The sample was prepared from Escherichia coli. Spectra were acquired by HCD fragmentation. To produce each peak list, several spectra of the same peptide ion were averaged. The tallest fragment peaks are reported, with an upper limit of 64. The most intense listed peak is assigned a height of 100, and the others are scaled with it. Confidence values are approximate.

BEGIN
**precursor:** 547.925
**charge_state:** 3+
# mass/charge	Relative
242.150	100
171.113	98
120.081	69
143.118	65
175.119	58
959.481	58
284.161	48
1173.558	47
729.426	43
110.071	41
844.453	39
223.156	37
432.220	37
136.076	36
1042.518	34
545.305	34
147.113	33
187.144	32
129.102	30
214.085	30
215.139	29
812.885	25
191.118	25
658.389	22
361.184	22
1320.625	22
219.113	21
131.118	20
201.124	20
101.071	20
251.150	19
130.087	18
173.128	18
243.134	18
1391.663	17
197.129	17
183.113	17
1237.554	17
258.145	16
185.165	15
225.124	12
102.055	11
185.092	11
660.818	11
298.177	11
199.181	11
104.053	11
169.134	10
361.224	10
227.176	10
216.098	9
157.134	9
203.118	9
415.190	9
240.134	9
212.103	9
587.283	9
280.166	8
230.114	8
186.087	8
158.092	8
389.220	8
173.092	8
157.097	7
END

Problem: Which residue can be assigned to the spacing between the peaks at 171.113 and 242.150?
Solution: Observed difference: 71.037. Matching residue: alanine (A). Residue mass: 71.037.

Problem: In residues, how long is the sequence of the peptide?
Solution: A total of 15 residues.

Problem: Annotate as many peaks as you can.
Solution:
* 175.119 = y1
* 361.184 = y3
* 432.220 = y4
* 545.305 = y5
* 658.389 = y6
* 729.426 = y7
* 844.453 = y8
* 959.481 = y9
* 171.113 = b2
* 242.150 = b3
* 389.220 = b4
* 158.092 = y1-NH3
* 415.190 = y4-NH3
* 1042.518 = y10-CH4SO
* 143.118 = a2
* 361.224 = a4
* 191.118 = internal-AF-CO
* 199.181 = internal-LL-CO
* 219.113 = internal-AF
* 227.176 = internal-LL
* 102.055 = Imm-E
* 104.053 = Imm-M
* 120.081 = Imm-F

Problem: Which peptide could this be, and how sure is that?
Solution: AVAFM(ox)M(ox)DDALLAGER
Est. probability: 99%